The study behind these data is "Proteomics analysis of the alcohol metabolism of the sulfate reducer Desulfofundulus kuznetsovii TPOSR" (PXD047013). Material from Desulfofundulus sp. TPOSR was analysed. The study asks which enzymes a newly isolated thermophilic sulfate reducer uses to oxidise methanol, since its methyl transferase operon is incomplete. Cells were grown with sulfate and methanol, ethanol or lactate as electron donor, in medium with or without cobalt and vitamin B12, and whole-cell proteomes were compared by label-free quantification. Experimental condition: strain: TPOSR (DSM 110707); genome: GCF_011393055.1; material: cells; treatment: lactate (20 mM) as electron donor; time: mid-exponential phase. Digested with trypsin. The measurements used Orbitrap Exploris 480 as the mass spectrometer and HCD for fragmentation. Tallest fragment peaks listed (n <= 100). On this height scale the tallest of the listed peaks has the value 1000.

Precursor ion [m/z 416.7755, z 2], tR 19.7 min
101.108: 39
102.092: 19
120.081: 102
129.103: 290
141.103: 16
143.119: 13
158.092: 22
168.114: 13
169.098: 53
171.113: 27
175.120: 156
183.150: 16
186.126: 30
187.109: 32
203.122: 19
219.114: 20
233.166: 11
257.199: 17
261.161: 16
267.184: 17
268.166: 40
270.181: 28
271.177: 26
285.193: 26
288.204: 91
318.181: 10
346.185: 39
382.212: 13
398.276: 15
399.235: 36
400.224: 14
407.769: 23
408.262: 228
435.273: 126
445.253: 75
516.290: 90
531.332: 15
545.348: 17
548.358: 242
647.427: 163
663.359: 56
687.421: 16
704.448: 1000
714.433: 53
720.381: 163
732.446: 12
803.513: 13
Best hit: GVKIIFR (45%)
Neutral mass: 831.536 Da
Fragment assignments: 101.108 immonium K, 120.081 immonium F, 129.103 a2, 158.092 y1-NH3, 175.120 y1, 257.199 a3, 267.184 b3-H2O, 268.166 b3-NH3, 285.193 b3, 398.276 b4, 407.769 prec-H2O++, 408.262 prec-NH3++, 435.273 y3, 531.332 y4-NH3, 548.358 y4